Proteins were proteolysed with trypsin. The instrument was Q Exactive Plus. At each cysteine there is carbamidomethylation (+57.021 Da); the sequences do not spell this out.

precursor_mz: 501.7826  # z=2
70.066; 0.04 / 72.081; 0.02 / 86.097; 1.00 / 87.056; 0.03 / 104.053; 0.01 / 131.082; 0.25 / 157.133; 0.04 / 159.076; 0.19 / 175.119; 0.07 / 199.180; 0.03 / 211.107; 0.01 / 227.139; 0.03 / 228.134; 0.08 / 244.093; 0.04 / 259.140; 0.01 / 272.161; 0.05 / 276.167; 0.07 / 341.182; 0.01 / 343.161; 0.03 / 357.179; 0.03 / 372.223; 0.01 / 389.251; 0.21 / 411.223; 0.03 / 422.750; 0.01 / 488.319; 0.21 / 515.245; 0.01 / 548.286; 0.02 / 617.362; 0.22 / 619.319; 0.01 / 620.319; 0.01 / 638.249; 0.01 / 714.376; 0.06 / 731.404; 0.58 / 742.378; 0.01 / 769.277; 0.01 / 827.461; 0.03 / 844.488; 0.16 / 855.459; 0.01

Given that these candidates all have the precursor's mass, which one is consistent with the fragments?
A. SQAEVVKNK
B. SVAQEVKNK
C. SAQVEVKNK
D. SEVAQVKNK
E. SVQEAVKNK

The answer is SAQVEVKNK, option C. Matches (b and y ions) = 3 for A, 4 for B, 7 for C, 3 for D and 3 for E.

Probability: 98%
Peaks accounted for: 131.08 (a2) | 617.36 (y5) | 488.32 (y4) | 389.25 (y3) | 159.08 (b2) | 844.49 (y7) | 87.06 (imm(N)) | 827.46 (y7-17) | 357.18 (internal-QVE) | 72.08 (imm(V)) | 422.75 (y7^2) | 259.14 (a3) | 372.22 (y3-17) | 515.25 (b5)